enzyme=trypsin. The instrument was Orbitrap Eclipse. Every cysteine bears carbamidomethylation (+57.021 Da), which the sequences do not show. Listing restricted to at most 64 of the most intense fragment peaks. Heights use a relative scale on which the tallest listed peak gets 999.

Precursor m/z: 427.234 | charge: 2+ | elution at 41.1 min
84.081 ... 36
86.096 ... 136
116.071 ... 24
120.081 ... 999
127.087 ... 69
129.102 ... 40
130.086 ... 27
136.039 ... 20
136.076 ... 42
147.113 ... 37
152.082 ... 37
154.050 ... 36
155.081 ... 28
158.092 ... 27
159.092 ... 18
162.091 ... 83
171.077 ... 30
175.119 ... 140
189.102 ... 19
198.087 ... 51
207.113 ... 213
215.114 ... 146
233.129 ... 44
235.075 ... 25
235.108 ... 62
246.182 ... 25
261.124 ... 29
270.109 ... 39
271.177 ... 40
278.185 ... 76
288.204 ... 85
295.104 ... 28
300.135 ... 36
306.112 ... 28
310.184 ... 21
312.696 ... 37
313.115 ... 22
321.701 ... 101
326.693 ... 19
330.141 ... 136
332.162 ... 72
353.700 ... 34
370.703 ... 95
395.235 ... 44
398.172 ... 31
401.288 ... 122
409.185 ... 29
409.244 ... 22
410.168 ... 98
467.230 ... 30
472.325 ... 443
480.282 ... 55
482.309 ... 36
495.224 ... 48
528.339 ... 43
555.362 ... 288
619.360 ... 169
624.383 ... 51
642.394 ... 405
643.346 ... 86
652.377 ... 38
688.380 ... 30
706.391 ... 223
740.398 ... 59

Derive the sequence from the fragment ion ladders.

The precursor is at m/z 427.234, its charge is 2+, and its neutral mass is 852.453 Da.

In the y series, reading runs from the C-terminus and begins at water plus a proton (19.018):
y1 175.119: +156.101 = R
y2 288.204: +113.085 = L/I
y3 401.288: +113.084 = L/I
y4 472.325: +71.037 = A
y5 619.360: +147.035 = M(+15.99)
y6 706.391: +87.031 = S
From the last y ion to the whole peptide (MH+): 147.07 = F

The matched peptide is FSM(ox)ALLR, calculated mass 852.453 Da. Note that the steps do not separate L from I.

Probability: 0.99
Labelled peaks:
m/z 86.096: immonium L/I
m/z 120.081: immonium F
m/z 158.092: y1-NH3+
m/z 175.119: y1+
m/z 207.113: a2+
m/z 235.075: internal SM(ox)
m/z 235.108: b2+
m/z 271.177: y2-NH3+
m/z 278.185: y5-CH4SO++
m/z 288.204: y2+
m/z 306.112: internal SM(ox)A
m/z 310.184: y5++
m/z 321.701: y6-CH4SO++
m/z 332.162: internal M(ox)AL
m/z 353.700: y6++
m/z 395.235: p-CH4SO++
m/z 401.288: y3+
m/z 472.325: y4+
m/z 555.362: y5-CH4SO+
m/z 619.360: y5+
m/z 642.394: y6-CH4SO+
m/z 688.380: y6-H2O+
m/z 706.391: y6+